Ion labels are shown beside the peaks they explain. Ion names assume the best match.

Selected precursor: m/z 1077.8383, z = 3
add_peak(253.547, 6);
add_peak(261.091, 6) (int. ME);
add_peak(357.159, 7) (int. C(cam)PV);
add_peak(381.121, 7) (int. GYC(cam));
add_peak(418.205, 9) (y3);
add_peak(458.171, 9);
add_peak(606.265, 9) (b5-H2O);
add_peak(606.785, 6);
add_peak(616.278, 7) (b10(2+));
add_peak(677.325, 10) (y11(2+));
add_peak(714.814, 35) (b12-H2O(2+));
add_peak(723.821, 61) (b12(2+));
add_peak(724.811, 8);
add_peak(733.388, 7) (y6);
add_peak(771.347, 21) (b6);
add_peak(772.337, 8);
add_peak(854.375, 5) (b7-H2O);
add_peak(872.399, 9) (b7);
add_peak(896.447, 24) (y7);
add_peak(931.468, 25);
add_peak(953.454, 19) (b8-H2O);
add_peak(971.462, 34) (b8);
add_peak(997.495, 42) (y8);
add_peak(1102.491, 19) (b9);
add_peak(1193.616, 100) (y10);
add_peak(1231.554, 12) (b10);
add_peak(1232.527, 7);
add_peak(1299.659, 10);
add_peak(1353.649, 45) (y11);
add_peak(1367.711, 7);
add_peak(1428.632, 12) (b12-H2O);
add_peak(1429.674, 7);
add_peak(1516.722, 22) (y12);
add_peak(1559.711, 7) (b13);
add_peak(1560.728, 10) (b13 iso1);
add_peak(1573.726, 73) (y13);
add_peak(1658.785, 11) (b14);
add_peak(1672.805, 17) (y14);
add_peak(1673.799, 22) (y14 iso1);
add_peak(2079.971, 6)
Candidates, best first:
1. H(cam)ENSVFTVMENTLVGYC(cam)PVTYTTLNER, tentative, 55%
2. (cam)-HENSVFTVMENTLVGYC(cam)PVTYTTLNER, speculative, 10%
3. HE(cam)NSVFTVMENTLVGYC(cam)PVTYTTLNER, speculative, 10%
Measured neutral mass: 3230.493 Da

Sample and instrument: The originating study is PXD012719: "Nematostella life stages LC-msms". Organism: Nematostella vectensis. The proteins were cleaved with trypsin. Which instrument and fragmentation? Q Exactive and HCD.